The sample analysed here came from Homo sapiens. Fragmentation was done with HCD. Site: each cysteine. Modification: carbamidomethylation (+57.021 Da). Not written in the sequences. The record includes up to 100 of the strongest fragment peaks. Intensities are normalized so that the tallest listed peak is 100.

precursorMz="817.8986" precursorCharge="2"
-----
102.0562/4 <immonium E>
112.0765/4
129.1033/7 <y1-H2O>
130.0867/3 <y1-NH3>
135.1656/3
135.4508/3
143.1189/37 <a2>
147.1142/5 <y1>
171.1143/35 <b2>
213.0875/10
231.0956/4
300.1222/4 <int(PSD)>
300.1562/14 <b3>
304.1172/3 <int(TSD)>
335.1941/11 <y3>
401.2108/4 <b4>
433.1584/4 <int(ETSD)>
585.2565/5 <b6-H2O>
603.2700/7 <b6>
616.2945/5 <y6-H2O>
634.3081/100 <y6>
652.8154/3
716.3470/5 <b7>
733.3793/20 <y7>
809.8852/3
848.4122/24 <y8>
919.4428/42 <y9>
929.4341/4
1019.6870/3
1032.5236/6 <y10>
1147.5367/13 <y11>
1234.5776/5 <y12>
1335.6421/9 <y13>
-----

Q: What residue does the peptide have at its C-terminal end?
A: That is lysine (K).

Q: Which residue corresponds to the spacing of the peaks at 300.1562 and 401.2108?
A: Between the peaks lies a gap of 101.0546, matching threonine (T), for which the residue mass is 101.0477.

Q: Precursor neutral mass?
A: It is 1633.783 Da, since (m/z − 1.00728) × 2 gives that value.

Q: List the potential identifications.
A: GIETSDIADVPSDTSK
Confidence in the match: confident, 99%

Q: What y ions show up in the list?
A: y1, y3, y6, y7, y8, y9, y10, y11, y12 and y13.

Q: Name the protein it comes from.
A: 1-phosphatidylinositol 4,5-bisphosphate phosphodiesterase beta-4 (PLCB4, Q15147), residues 856 to 871.

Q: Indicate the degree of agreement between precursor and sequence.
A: The error is +8.8 ppm, given a calculated m/z of 817.8914.

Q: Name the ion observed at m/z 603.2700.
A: m/z 603.2700, ion b6, the first 6 residues (GIETSD), charge 1+.